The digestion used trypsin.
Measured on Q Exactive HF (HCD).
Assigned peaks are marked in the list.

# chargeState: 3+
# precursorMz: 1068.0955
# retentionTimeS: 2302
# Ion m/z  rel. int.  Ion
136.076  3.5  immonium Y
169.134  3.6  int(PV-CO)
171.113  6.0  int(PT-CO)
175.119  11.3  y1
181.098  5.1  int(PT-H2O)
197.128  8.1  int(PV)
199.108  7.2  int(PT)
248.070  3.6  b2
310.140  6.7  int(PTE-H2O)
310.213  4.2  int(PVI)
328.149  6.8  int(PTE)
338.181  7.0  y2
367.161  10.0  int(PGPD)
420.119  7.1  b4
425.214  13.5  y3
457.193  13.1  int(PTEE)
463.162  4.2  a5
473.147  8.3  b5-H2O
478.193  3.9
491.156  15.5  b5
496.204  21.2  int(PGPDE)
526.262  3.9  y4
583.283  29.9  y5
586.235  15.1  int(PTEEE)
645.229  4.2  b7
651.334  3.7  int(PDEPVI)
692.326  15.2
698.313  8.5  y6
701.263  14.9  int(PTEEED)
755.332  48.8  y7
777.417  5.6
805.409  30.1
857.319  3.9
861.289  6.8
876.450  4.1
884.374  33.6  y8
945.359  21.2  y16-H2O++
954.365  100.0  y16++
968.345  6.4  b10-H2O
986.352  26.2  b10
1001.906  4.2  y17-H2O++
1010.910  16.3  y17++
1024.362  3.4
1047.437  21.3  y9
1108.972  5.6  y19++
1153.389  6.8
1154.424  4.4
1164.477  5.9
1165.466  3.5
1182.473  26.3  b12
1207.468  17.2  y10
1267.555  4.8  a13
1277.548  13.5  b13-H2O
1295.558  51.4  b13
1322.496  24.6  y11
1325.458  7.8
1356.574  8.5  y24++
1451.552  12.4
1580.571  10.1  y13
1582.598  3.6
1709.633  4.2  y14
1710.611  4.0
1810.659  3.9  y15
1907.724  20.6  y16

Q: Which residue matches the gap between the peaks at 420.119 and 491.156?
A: The distance between the peaks is 71.037, which fits the residue mass of alanine (A), 71.037.

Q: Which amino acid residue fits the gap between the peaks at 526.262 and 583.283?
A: Taking the difference yields 57.021, in agreement with glycine (G), residue mass 57.021.

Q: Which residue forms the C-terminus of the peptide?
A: That is arginine (R).

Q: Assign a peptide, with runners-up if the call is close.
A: SC[Carbamidomethyl]GDAPGPDEPVIPTEEEDC[Carbamidomethyl]YEGDGTSYR, 99%

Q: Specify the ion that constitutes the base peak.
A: The m/z 954.365 peak is y16++, meaning the last 16 residues (PTEEEDCYEGDGTSYR), charge 2+.